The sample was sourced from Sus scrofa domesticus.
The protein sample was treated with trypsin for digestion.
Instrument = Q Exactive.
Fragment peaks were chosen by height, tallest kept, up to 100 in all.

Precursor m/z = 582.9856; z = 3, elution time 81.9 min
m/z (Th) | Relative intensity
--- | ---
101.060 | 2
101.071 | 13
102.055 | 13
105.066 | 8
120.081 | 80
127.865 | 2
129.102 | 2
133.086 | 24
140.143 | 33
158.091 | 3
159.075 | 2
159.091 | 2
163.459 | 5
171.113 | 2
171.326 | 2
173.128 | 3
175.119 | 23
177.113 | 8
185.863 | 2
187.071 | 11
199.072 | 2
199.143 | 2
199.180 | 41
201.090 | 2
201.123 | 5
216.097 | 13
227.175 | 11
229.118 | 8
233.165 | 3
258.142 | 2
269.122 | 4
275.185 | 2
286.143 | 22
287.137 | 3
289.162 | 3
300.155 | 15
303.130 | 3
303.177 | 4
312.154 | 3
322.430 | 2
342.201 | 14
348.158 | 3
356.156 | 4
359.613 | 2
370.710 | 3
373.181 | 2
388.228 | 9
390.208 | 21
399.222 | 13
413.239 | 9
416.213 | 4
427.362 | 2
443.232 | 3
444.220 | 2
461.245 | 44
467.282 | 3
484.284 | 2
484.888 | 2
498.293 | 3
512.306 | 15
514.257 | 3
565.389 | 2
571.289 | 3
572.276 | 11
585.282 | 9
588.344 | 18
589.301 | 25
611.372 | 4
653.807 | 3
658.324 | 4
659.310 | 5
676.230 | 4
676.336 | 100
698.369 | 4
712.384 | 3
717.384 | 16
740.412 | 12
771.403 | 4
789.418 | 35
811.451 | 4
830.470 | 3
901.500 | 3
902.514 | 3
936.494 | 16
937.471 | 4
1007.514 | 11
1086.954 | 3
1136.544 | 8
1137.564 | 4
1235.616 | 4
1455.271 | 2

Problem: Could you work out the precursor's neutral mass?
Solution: Evaluating 3 × (m/z − 1.00728) gives 1745.935 Da.

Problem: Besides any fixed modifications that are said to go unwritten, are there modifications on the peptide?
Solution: No modification to report.

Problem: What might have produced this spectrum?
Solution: LLDAVVEAFLSQASQR [very strong, 99%]

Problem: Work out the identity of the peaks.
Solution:
676.336 y6
120.081 imm F
461.245 y4
199.180 a2
789.418 y7
589.301 y5
175.119 y1
390.208 y3
936.494 y8
512.306 b5
300.155 internal LDA
342.201 b3
101.071 imm Q
216.097 internal SQ
399.222 internal LDAV
102.055 imm E
740.412 b7
227.175 b2
187.071 internal DA
1007.514 y9
572.276 y5-NH3
413.239 b4
229.118 internal LD
201.123 internal LS
659.310 y6-NH3
811.451 b8
611.372 b6
1235.616 y11
303.177 y2
771.403 y7-H2O
658.324 y6-H2O
571.289 y5-H2O
173.128 internal LS-CO
158.091 y1-NH3
443.232 y4-H2O
199.143 internal VV
444.220 y4-NH3
171.113 internal AV
373.181 y3-NH3
159.075 internal AS

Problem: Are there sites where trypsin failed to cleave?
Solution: No site was missed.

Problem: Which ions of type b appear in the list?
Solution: b2, b3, b4, b5, b6, b7 and b8.

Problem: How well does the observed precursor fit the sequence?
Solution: Error in ppm: +2.2 (calculated m/z 582.9843).

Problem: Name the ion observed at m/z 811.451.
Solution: m/z 811.451 is due to b8, that is, the first 8 residues (LLDAVVEA), charge 1+.